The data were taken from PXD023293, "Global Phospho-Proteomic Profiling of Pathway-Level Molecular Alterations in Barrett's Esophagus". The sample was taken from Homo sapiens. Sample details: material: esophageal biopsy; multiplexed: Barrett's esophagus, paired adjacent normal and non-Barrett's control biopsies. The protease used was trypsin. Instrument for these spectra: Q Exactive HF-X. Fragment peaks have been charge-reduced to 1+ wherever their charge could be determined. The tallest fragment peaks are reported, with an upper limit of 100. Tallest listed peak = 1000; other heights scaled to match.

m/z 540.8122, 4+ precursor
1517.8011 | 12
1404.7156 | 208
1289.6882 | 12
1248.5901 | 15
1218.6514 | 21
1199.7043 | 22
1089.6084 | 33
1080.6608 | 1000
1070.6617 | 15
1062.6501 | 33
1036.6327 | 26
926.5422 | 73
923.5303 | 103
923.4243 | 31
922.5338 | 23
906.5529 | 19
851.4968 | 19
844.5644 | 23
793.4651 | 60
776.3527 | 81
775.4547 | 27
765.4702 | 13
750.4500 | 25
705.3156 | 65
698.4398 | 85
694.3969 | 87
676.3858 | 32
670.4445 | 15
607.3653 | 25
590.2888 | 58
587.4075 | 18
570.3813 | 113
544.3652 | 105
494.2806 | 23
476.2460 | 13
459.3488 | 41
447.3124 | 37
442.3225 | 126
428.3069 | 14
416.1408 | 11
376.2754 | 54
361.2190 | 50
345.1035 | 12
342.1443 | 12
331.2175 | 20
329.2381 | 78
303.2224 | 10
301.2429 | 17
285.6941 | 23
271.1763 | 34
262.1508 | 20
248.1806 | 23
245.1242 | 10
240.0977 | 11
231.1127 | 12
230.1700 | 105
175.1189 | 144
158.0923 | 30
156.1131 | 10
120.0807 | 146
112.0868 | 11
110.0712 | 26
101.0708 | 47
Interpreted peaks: 376.2754 [y(1)], 447.3124 [y(2)], 544.3652 [y(3)], 1089.6084 [b(5)], 1218.6514 [b(6)], 1289.6882 [b(7)], 1404.7156 [b(8)], 1517.8011 [b(9)], 230.1700 [tag ion]
First choice: [+229.1629]-WK[+229.1629]NSDEADLVPAK[+229.1629] (0.90)
Molecular formula: C89[13C]12H161N20[15N]3O28
Calculated mass: 2159.2195 Da
Source protein: Chromobox protein homolog 1 (CBX1, P83916)
Taxon: Homo sapiens
Precursor neutral mass: 2159.220 Da